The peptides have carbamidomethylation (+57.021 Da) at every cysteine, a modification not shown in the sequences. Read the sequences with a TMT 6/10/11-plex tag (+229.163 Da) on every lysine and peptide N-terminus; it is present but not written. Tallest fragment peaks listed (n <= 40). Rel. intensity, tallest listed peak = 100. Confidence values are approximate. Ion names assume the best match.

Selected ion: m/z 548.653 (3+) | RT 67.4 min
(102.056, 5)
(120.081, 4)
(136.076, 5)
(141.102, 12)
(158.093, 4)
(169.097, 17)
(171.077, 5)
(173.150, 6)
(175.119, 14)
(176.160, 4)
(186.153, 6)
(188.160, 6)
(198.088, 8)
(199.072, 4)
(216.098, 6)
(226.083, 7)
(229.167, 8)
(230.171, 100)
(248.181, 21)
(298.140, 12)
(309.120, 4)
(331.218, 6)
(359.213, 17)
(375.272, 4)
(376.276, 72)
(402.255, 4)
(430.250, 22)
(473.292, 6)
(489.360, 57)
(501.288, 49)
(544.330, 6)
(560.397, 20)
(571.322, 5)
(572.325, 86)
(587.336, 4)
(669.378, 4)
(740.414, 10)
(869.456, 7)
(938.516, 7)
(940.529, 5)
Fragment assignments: 376.276 is y1 +K | 489.360 is y2 +L | 560.397 is y3 +A | 359.213 is b1 +E | 430.250 is b2 +A | 501.288 is b3 +A | 572.325 is b4 +A | 669.378 is b5 +P | 740.414 is b6 +A | 869.456 is b7 +E | 331.218 is a1 | 402.255 is a2 | 473.292 is a3 | 544.330 is a4 | 141.102 is int(AP-CO) | 169.097 is int(AP) | 198.088 is int(NT-H2O) | 216.098 is int(NT) | 298.140 is int(PAE) | 102.056 is immonium E | 230.171 is tag ion
Interpretation: EAAAPAENTALK
Posterior probability: 0.99
PTMs: only the fixed ones; Molecular formula: C66[13C]8H124N16[15N]2O23; Theoretical neutral mass: 1642.9296 Da; Share of listed intensity explained: 81%; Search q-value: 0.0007; Measured neutral mass: 1642.937 Da; Stretches of unproven order: N8-T9

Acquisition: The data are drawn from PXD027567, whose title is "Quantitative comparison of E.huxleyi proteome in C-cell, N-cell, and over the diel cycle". Derived from Emiliania huxleyi. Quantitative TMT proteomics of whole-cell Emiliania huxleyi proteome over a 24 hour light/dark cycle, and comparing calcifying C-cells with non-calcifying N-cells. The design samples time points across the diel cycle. Protease used: trypsin. Instrument: Q Exactive HF (fragmentation by HCD).